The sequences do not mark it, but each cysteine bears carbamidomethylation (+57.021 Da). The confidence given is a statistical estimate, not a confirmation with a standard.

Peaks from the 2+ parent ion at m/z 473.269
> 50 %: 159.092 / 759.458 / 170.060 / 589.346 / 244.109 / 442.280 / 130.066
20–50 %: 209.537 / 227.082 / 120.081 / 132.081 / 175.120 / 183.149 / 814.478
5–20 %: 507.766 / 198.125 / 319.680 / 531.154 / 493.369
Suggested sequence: WGIFPIGR
Confidence: confident
Modifications: none
Explained intensity: 55%
Order not shown by the fragments: P5-G7
Fragment annotation: 120.081: Imm-F; 159.092: Imm-W; 175.120: y1; 244.109: b2; 442.280: y4; 589.346: y5; 759.458: y7

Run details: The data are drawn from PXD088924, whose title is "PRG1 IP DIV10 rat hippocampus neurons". Organism(s): Rattus norvegicus. The sample: material: primary hippocampal neurons, immunoprecipitate; time: 10 days in vitro. The protease here was trypsin. Tandem mass spectra were obtained on Q Exactive HF-X. Peaks come from MaxQuant's processed lists, in which most multiply charged fragments are given as 1+.